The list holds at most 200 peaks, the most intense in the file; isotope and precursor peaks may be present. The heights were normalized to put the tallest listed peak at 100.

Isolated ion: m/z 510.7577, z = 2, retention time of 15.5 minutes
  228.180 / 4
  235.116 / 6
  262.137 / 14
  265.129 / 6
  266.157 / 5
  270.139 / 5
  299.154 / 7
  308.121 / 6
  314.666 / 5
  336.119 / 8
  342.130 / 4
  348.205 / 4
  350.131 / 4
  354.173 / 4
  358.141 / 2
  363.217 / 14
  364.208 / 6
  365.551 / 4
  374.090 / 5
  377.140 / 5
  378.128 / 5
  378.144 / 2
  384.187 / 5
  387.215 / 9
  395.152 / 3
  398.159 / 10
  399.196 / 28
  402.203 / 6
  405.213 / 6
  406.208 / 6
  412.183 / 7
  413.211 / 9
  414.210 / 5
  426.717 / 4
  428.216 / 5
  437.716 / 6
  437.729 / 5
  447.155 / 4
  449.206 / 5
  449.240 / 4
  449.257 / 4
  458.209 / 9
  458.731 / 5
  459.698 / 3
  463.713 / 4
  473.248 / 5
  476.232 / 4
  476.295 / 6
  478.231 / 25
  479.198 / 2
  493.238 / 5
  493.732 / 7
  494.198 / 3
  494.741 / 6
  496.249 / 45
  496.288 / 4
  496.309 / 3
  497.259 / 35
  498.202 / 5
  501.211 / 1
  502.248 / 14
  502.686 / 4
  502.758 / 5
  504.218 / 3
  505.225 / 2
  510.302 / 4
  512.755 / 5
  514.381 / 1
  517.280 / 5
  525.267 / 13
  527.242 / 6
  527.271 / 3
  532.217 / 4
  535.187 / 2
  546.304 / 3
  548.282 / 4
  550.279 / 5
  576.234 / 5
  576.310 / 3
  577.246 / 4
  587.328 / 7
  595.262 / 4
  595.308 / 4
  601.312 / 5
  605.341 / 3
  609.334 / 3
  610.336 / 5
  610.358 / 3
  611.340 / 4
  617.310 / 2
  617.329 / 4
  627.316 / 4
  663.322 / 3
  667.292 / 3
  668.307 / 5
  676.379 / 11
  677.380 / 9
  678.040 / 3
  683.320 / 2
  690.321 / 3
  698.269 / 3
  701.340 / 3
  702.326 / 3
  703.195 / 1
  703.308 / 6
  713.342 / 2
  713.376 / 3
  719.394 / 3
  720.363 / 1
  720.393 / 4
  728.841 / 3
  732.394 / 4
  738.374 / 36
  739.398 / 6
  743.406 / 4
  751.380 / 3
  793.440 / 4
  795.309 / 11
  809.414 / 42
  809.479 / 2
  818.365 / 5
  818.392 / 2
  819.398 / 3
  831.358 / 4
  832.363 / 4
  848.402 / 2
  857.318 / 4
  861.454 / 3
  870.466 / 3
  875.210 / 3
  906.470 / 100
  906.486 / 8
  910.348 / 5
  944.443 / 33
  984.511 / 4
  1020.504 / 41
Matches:
1) NPAELPHKD (99%)
Molecular formula: C44H69N13O15; Calculated mass: 1019.5036 Da; Precursor mass error: -2.7 ppm; Backbone bonds with an ion: 7 of 8; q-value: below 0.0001; Species: Caulobacter vibrioides; Order not fixed by the main ion series: K8-D9
Labelled peaks:
ion	m/z
y2	262.137
b3-H2O	265.129
int. LPH	348.205
a4	384.187
b4-NH3	395.152
y3	399.196
y7^2	405.213
b4	412.183
int. LPHK	476.295
y4-H2O	478.231
y4	496.249
prec-NH3^2	502.248
b5	525.267
y5	609.334
y6-H2O	720.363
y6	738.374
y7	809.414
y8	906.470
prec	1020.504

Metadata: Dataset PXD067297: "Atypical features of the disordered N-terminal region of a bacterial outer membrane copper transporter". The sample originates from Caulobacter vibrioides NA1000. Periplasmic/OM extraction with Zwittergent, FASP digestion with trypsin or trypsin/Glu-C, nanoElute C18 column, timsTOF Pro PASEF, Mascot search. Sample details: strain: NA1000; medium: PYE. Cleavage enzyme: trypsin. Data acquired on timsTOF Pro.